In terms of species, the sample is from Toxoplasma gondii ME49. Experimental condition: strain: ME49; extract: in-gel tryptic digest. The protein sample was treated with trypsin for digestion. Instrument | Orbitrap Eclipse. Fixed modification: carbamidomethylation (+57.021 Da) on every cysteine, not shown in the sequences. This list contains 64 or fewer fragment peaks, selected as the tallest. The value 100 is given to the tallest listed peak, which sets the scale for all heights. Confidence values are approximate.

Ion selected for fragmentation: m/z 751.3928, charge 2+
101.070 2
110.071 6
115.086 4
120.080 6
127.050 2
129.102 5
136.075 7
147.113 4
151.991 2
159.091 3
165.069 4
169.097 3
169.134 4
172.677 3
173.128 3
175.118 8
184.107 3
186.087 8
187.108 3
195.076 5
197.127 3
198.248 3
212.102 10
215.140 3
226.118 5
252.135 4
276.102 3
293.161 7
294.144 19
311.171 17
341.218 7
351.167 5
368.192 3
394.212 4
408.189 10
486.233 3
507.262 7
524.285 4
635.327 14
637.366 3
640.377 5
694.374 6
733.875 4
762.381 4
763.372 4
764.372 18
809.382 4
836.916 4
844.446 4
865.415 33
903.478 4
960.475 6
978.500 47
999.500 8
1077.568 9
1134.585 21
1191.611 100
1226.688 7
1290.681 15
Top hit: NPVGGVLTEGAFGGAR
Certainty: 0.99
Calculated mass: 1500.7685 Da
Bond coverage: 11 of 15
Neutral mass: 1500.771 Da
What each peak is:
120.080 Imm-F
169.134 int(PV-28)
175.118 y1
184.107 a2
186.087 int(GGA)
195.076 b2-17
197.127 int(PV)
212.102 b2
215.140 int(LT)
293.161 b3-18
294.144 b3-17
311.171 b3
351.167 b4-17
368.192 b4
408.189 b5-17
507.262 y5
524.285 b6
635.327 y7
637.366 b7
694.374 y15^2
764.372 y8
865.415 y9
960.475 y10-18
978.500 y10
1077.568 y11
1134.585 y12
1191.611 y13
1290.681 y14